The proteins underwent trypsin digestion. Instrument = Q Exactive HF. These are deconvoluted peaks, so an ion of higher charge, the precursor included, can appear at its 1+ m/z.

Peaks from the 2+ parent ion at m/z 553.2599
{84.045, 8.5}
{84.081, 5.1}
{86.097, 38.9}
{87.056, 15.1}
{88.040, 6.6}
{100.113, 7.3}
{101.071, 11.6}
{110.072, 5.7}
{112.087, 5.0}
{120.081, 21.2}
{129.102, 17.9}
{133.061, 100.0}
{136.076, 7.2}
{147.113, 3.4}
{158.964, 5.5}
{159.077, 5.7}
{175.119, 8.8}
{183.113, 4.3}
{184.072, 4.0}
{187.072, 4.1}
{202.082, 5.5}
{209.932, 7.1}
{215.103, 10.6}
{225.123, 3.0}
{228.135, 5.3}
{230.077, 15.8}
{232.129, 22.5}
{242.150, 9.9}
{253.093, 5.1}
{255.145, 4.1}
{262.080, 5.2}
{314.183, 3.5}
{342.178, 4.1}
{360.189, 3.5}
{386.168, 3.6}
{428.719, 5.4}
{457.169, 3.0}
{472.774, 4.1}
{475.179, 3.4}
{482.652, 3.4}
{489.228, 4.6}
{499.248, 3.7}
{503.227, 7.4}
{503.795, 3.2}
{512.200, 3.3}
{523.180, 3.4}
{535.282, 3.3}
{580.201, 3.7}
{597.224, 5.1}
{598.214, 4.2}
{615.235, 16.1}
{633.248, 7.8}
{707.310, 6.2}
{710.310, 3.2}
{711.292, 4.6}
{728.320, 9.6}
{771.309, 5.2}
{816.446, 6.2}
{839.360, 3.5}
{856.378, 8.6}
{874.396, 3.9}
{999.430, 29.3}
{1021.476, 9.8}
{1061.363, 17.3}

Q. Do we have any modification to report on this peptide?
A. No, there is none to report.

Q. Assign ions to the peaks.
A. 133.061 (y1 +N), 232.129 (y2 +V), 360.189 (y3 +Q), 230.077 (b2 +ND), 475.179 (b5 +SGT), 633.248 (b7 +GT), 874.396 (b9 +LQ), 215.103 (y2-17), 342.178 (y3-18), 457.169 (b5-18), 615.235 (b7-18), 728.320 (b8-18), 856.378 (b9-18), 87.056 (a1), 202.082 (a2), 159.077 (int(GT)), 228.135 (int(QV)), 242.150 (int(LQ)), 84.045 (Imm-Q-17), 86.097 (Imm-L/I), 88.040 (Imm-D), 101.071 (Imm-Q)

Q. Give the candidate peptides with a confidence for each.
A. NDSGTGTLQVN, probability 0.99

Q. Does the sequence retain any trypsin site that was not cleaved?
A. Missed cleavages: none.

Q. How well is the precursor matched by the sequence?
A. m/z calculated: 553.2596. Resulting error: +0.5 ppm.

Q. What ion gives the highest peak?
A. The ion at m/z 133.061 is y1, corresponding to the last residue (N), charge 1+.